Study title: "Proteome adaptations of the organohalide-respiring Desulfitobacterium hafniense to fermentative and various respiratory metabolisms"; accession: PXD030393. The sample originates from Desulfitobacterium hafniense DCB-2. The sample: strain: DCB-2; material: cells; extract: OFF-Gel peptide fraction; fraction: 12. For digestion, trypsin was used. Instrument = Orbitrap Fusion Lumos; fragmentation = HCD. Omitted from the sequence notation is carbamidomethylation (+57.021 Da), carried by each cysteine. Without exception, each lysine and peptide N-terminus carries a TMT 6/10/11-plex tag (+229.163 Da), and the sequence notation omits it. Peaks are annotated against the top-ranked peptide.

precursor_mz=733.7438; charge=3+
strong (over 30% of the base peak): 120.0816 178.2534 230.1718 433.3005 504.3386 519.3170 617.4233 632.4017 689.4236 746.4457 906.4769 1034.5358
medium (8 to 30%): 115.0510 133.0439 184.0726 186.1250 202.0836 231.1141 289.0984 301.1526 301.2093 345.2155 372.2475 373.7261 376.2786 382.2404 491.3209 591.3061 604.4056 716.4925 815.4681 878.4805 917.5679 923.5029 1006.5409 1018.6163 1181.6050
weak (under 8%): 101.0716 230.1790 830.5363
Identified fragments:
* 101.0716 = imm(Q)
* 115.0510 = int. GG
* 120.0816 = imm(F)
* 133.0439 = imm(C(cam))
* 184.0726 = int. SN-H2O
* 202.0836 = int. SN
* 230.1718 = intact tag
* 289.0984 = int. CQ
* 301.1526 = int. SNV
* 301.2093 = b1
* 372.2475 = b2
* 376.2786 = y1
* 433.3005 = y2
* 491.3209 = a3
* 504.3386 = y3
* 519.3170 = b3
* 604.4056 = a4
* 617.4233 = y4
* 632.4017 = b4
* 689.4236 = b5
* 716.4925 = y5
* 746.4457 = b6
* 830.5363 = y6
* 878.4805 = a7
* 906.4769 = b7
* 917.5679 = y7
* 1006.5409 = a8
* 1018.6163 = y8
* 1034.5358 = b8
* 1181.6050 = b9
Interpretation: AAFIGGCQFTSNVLAGK
Confidence in the match: very high
Could also be: none in contention
Formula: C93[13C]8H161N23[15N]2O27S; Monoisotopic mass: 2198.1924 Da; Precursor mass error: +7.8 ppm; Matched intensity: 86%; Cleavages seen: 16 of 16; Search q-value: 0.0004; Protein's organism: Desulfitobacterium hafniense; Order not fixed by the main ion series: none